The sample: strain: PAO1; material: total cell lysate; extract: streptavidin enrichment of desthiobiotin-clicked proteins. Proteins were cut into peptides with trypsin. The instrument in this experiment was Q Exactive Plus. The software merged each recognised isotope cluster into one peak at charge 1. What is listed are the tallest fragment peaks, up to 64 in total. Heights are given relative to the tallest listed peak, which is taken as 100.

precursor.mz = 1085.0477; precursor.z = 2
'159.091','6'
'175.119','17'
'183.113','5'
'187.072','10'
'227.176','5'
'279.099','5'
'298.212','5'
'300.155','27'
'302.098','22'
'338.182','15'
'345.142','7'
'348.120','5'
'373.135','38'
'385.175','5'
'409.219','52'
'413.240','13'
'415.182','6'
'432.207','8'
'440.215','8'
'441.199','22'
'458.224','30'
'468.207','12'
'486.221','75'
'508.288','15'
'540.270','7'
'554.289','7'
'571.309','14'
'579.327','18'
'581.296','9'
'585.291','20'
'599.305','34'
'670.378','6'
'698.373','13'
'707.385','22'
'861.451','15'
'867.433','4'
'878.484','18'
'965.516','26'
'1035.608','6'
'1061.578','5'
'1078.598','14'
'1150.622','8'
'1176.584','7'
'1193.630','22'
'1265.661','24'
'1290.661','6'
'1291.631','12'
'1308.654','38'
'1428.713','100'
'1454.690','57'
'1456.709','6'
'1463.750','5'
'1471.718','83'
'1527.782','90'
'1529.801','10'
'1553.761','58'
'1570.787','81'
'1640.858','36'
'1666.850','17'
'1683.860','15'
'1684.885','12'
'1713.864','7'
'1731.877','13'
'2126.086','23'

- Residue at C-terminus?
  Arginine, written R.

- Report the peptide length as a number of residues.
  It has 19 residues.

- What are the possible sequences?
  GEDALIVYDDLSK[Carbamyl]QAVAYR
Assignment confidence: 0.90

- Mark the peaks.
    175.119 y1
  187.072 b2
  227.176 int. LI
  279.099 int. YD
  298.212 int. ALI
  300.155 int. DAL
  302.098 b3
  338.182 y2
  345.142 a4
  373.135 b4
  409.219 y3
  413.240 int. DALI
  458.224 a5
  468.207 b5-18
  486.221 b5
  508.288 y4
  571.309 a6
  579.327 y5
  581.296 b6-18
  599.305 b6
  670.378 a7
  698.373 b7
  707.385 y6
  878.484 y7
  965.516 y8
  1061.578 y9-17
  1078.598 y9
  1193.630 y10
  1291.631 y11-17
  1308.654 y11
  1454.690 y12-17
  1471.718 y12
  1553.761 y13-17
  1570.787 y13
  1666.850 y14-17
  1683.860 y14